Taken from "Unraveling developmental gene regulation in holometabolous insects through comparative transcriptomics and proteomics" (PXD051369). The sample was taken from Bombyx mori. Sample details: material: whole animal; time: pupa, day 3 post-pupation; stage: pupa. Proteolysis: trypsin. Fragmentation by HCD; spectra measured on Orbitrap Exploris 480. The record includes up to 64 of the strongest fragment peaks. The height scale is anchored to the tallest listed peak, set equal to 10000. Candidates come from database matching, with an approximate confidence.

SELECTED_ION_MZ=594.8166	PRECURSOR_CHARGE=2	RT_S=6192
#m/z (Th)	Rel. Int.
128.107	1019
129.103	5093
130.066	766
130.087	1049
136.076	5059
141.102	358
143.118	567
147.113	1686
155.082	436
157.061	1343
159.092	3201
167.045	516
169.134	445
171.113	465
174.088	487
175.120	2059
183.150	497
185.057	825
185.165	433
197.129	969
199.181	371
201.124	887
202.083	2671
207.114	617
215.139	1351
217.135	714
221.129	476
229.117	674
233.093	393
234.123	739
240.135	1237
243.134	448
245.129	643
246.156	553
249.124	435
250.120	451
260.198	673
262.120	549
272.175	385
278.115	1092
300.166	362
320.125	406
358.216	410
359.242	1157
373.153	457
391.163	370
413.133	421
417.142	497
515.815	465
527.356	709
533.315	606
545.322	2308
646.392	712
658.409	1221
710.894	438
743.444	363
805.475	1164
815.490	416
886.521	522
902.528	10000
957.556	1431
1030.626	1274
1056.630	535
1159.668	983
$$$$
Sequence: QADDIISWLK
Estimated probability: 90%
PTMs: none; Calculated mass: 1187.6186 Da; Precursor error: +0.0 ppm; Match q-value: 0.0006; From protein: Protein disulfide-isomerase (PDI, Q9GPH2); Species: Bombyx mori
Assigned peaks: 129.10 y1-H2O, 159.09 imm(W), 147.11 y1, 130.09 y1-NH3, 646.39 y5, 260.20 y2, 533.32 y4, 413.13 b4-NH3
Likely co-fragmented peptide: ELLDAWVAAC(cam)KPLGLK (3+), giving 243.13 b2, 527.36 y5, 886.52 y8, 957.56 y9, 1056.63 y10